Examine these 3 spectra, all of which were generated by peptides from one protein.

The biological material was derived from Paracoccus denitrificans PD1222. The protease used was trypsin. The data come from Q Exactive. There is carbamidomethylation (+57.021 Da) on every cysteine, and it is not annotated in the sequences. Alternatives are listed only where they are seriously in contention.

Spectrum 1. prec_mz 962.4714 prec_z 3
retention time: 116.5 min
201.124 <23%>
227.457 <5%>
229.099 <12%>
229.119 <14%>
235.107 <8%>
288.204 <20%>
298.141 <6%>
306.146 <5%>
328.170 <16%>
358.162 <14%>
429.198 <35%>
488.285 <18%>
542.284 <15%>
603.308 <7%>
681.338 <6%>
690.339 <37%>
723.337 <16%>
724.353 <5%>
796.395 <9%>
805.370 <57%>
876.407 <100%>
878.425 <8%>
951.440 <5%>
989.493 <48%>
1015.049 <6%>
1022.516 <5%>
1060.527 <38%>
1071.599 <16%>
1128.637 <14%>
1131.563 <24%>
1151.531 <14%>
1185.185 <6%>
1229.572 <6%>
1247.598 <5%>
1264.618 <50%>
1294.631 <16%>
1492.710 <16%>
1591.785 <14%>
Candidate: DIEAIGTNAHELPMVYAALADSDAELR [99%]
Assignments:
* 288.20 = y2
* 488.29 = y4
* 603.31 = y5
* 690.34 = y6
* 805.37 = y7
* 876.41 = y8
* 989.49 = y9
* 1060.53 = y10
* 1131.56 = y11
* 1294.63 = y12
* 229.12 = b2
* 358.16 = b3
* 429.20 = b4
* 542.28 = b5
* 1151.53 = b11
* 1264.62 = b12
* 681.34 = b13(2+)
* 1492.71 = b14
* 1591.79 = b15
* 796.40 = b15(2+)
* 1247.60 = b12-NH3
* 201.12 = a2
* 229.10 = PM internal
* 235.11 = YA internal
* 306.15 = YAA internal
* 328.17 = PMV internal

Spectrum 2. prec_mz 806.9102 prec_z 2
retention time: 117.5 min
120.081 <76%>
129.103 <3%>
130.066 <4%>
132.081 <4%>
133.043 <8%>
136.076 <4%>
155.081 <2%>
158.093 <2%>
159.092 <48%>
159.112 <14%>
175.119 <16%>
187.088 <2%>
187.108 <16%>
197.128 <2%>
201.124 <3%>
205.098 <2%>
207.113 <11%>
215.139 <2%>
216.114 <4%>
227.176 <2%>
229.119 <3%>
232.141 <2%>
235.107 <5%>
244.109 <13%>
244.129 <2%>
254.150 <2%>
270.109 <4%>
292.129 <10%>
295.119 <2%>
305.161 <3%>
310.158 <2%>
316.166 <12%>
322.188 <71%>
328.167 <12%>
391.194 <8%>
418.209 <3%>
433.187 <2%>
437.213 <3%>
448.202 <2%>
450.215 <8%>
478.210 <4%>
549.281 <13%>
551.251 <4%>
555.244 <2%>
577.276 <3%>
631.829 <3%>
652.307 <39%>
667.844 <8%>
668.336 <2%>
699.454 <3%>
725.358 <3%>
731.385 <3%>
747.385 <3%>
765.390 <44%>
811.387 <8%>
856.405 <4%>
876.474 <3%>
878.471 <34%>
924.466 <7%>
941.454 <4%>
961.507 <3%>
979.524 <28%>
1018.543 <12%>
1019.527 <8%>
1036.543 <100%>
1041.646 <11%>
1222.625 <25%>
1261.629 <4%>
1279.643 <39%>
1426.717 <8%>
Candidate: VSFGWGTLLTNDFR [99%]
Assignments:
* 175.12 = y1
* 322.19 = y2
* 437.21 = y3
* 551.25 = y4
* 652.31 = y5
* 765.39 = y6
* 878.47 = y7
* 979.52 = y8
* 1036.54 = y9
* 1222.63 = y10
* 1279.64 = y11
* 1426.72 = y12
* 187.11 = b2
* 391.19 = b4
* 577.28 = b5
* 961.51 = b9
* 158.09 = y1-NH3
* 305.16 = y2-NH3
* 747.39 = y6-H2O
* 1018.54 = y9-H2O
* 1019.53 = y9-NH3
* 1261.63 = y11-H2O
* 316.17 = b3-H2O
* 159.11 = a2
* 549.28 = a5
* 197.13 = TL-H2O internal
* 205.10 = FG internal
* 207.11 = SF-CO internal
* 215.14 = TL internal
* 216.11 = GW-CO internal
* 227.18 = LL internal
* 235.11 = SF internal
* 244.11 = GW internal
* 292.13 = SFG internal
* 478.21 = SFGW internal
* 120.08 = imm. F
* 159.09 = imm. W

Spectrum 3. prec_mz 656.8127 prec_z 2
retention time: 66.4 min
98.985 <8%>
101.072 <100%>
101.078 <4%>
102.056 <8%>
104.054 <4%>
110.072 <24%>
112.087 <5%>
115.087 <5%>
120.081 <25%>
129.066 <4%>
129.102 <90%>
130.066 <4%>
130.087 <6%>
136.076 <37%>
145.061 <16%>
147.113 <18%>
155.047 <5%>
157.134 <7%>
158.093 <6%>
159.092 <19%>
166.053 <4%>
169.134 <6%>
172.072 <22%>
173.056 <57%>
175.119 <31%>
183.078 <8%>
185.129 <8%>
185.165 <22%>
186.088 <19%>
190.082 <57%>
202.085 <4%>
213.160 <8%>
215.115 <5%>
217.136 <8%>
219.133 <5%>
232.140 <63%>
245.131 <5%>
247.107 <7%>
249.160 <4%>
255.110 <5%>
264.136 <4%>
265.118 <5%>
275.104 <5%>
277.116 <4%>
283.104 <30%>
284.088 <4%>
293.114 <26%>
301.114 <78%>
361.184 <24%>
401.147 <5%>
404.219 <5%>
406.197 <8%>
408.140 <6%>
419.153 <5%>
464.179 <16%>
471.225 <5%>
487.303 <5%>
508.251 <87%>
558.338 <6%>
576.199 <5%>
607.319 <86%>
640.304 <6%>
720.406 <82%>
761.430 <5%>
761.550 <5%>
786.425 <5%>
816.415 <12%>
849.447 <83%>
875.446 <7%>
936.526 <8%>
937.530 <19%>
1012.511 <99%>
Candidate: DGQYELVFEGR [99%]
Assignments:
* 175.12 = y1
* 232.14 = y2
* 361.18 = y3
* 508.25 = y4
* 607.32 = y5
* 720.41 = y6
* 849.45 = y7
* 1012.51 = y8
* 173.06 = b2
* 301.11 = b3
* 464.18 = b4
* 158.09 = y1-NH3
* 215.12 = y2-NH3
* 155.05 = b2-H2O
* 283.10 = b3-H2O
* 284.09 = b3-NH3
* 576.20 = b5-NH3
* 145.06 = a2
* 185.17 = LV-CO internal
* 186.09 = GQ internal
* 213.16 = LV internal
* 265.12 = YE-CO internal
* 275.10 = YE-H2O internal
* 293.11 = YE internal
* 406.20 = YEL internal
* 101.07 = imm. Q
* 102.06 = imm. E
* 112.09 = imm. R-NH3
* 120.08 = imm. F
* 136.08 = imm. Y

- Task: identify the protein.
  Nicotinate phosphoribosyltransferase (pncB, A1B0C0).

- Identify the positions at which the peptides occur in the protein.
  DGQYELVFEGR (124-134), DIEAIGTNAHELPMVYAALADSDAELR (236-262), VSFGWGTLLTNDFR (361-374).

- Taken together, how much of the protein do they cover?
  Residues covered: 52; residues in the protein: 435; coverage: 12%.